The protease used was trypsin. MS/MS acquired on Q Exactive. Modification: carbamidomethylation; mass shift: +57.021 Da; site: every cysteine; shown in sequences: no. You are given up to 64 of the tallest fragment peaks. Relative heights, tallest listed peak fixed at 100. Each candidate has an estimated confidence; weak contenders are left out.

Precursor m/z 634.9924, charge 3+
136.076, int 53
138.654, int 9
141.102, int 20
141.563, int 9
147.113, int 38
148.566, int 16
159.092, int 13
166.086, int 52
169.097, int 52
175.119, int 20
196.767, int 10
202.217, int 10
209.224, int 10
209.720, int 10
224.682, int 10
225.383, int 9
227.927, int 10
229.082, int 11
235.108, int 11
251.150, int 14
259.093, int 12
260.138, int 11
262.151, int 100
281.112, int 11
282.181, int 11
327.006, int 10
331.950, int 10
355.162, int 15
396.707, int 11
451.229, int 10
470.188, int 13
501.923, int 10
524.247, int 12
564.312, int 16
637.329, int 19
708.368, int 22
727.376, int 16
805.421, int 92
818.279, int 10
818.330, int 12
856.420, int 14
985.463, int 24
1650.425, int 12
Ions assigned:
y1	175.119
y2	262.151
y4	524.247
y5	637.329
y6	708.368
y7	805.421
b2	251.150
b4	451.229
b5	564.312
b6	727.376
b7	856.420
b8	985.463
int PA-CO	141.102
int PA	169.097
int EE	259.093
int LPA	282.181
Imm-Y	136.076
Top hit: LHAELYEELPALFDSR (very high, 99%)
Chemical formula: C87H131N21O27
Monoisotopic mass: 1901.9523 Da
Precursor mass error: +1.6 ppm
Backbone bonds with an ion: 12 of 15
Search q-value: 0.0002
Observed mass: 1901.955 Da